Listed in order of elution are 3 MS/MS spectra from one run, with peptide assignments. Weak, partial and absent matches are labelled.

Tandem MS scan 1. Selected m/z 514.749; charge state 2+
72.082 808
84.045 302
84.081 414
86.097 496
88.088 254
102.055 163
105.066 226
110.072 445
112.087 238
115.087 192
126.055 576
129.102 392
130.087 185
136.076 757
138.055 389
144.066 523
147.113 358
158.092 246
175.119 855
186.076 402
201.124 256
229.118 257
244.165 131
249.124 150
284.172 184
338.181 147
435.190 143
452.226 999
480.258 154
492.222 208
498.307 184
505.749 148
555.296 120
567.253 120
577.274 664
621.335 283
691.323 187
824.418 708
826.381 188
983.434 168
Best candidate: unidentified

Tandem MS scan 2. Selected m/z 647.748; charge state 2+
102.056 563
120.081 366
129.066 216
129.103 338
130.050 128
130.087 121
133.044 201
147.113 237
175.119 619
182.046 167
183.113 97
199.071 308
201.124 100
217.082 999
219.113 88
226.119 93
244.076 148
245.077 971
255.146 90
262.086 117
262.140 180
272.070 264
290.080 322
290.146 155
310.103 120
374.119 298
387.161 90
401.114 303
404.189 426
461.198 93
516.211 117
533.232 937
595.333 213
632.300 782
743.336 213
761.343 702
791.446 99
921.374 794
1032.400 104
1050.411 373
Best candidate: DEEEEEEEEK
Assignment confidence: toss-up
Interpreted peaks:
| m/z | ion |
|---|---|
| 147.113 | y1 +K |
| 921.374 | y7 |
| 1050.411 | y8 +E |
| 245.077 | b2 +DE |
| 374.119 | b3 +E |
| 129.103 | y1-H2O |
| 130.087 | y1-NH3 |
| 1032.400 | y8-H2O |
| 217.082 | a2 |
| 102.056 | imm(E) |

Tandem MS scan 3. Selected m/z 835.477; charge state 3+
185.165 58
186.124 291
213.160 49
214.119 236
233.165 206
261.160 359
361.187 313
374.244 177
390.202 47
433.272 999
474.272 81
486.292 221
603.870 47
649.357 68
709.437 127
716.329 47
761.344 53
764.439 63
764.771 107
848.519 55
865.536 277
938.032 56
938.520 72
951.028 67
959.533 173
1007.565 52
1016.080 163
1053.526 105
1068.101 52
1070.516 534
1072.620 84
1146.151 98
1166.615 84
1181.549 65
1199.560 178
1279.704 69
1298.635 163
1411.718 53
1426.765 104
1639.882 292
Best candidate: NVFIIGATNRPDIIDPAVLRPGR
Assignment confidence: very likely
Modifications: none
Chemical formula: C112H186N34O31
Share of listed intensity explained: 66%
Interpreted peaks:
| m/z | ion |
|---|---|
| 865.536 | y8 |
| 433.272 | y8++ |
| 603.870 | y11++ +IID |
| 959.533 | y18++ |
| 1016.080 | y19++ +I |
| 1072.620 | y20++ +I |
| 1146.151 | y21++ +F |
| 764.439 | y21+++ |
| 214.119 | b2 +NV |
| 361.187 | b3 +F |
| 474.272 | b4 +I |
| 1639.882 | b15 |
| 951.028 | y18-NH3++ |
| 1007.565 | y19-NH3++ |
| 186.124 | a2 |
| 185.165 | VL-CO internal |
| 213.160 | VL internal |
| 233.165 | FI-CO internal |
| 261.160 | FI internal |
| 374.244 | FII internal |
| 764.771 | y21+++ M+1 |

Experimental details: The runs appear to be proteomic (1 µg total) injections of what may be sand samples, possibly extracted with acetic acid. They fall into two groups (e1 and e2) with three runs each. Protease: trypsin. Peptides were fragmented with HCD.